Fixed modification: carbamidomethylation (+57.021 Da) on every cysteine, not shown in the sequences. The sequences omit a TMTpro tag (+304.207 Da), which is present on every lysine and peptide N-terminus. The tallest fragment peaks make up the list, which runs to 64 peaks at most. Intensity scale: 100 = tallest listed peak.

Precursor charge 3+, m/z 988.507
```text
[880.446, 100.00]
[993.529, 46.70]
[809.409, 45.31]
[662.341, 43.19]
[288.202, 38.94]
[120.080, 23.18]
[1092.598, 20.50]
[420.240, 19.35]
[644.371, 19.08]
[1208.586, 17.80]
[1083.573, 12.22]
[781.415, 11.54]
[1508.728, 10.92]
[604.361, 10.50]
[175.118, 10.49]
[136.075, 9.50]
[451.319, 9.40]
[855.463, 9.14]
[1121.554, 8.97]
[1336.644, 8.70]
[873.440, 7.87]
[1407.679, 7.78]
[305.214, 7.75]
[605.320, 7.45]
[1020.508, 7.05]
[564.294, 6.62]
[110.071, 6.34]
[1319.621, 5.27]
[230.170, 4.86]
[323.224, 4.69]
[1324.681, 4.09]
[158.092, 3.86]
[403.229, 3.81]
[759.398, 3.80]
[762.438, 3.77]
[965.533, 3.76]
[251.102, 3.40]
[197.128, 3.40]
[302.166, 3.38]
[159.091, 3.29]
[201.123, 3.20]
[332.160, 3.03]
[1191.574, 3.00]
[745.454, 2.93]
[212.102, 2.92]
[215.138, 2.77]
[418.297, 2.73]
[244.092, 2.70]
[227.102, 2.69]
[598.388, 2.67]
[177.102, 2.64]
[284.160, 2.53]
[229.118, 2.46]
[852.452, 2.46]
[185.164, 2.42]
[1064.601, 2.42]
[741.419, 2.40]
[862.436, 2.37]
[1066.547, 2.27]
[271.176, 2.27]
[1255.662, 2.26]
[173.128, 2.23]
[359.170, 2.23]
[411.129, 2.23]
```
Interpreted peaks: 880.45 b6; 993.53 b7; 809.41 b5; 662.34 b4; 288.20 y2; 120.08 imm F; 1092.60 b8; 420.24 b1; 644.37 y5; 1208.59 y10; 781.42 a5; 1508.73 y13; 175.12 y1; 136.08 imm Y; 1121.55 y9; 1336.64 y11; 873.44 y7; 1407.68 y12; 305.21 tag ion; 605.32 b3; 1020.51 y8; 1319.62 y11-NH3; 1324.68 b10-H2O; 158.09 y1-NH3; 403.23 y3; 759.40 y6; 965.53 a7; 251.10 int YS; 197.13 int IT-H2O; 201.12 int SI; 215.14 int IT; 244.09 int QD; 229.12 int DL; 852.45 a6; 1064.60 a8; 862.44 b6-H2O; 271.18 y2-NH3; 1255.66 b9; 173.13 int SI-CO
Ranking:
  N[+0.9840]GQGFALVYSITAQSTFNDLQDLR	high, 99%
PTMs: deamidation on N1; Chemical formula: C125[13C]7H204N32[15N]2O43; Monoisotopic mass: 2962.4997 Da; Matched intensity: 83%; Cleavages seen: 20 of 23; Residues whose order the peaks leave open: G2-Q3, S10-I11, L20-Q21

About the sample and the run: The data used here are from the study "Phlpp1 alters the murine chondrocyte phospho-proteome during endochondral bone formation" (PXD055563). Taxonomy: Mus musculus. Recorded for this sample: material: chondrocytes; extract: total protein (unenriched); fraction: 10. The digestion used trypsin. Source instrument: Orbitrap Fusion Lumos.